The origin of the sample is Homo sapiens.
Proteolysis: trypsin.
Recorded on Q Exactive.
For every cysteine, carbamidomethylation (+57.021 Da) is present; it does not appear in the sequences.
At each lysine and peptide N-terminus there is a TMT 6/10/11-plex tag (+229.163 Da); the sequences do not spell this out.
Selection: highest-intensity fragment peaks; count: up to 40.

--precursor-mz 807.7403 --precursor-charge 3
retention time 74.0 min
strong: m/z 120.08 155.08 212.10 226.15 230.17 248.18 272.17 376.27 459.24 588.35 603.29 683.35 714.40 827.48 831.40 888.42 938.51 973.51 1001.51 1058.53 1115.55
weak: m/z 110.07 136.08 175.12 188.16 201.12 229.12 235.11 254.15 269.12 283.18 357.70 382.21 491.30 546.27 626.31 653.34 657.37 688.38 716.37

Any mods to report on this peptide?
Yes. What should be reported: phosphorylation on S18.

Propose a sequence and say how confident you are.
GGDSGLDGLGGPGVQLGS[Phospho]PDK (confidence 0.99)

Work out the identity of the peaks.
376.27 is y1; 491.30 is y2; 588.35 is y3; 459.24 is b3; 546.27 is b4; 603.29 is b5; 716.37 is b6; 831.40 is b7; 888.42 is b8; 1001.51 is b9; 1058.53 is b10; 1115.55 is b11; 657.37 is y4-H3PO4; 714.40 is y5-H3PO4; 357.70 is y5-H3PO4++; 827.48 is y6-H3PO4; 688.38 is a6; 973.51 is a9; 155.08 is internal GP; 201.12 is internal LD-CO; 212.10 is internal GGP; 229.12 is internal LD; 254.15 is internal PGV; 269.12 is internal GGPG; 382.21 is internal PGVQ; 230.17 is intact tag

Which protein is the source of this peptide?
Pygopus homolog 1 (PYGO1, Q9Y3Y4), residues 17 to 37.

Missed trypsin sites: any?
The peptide contains none.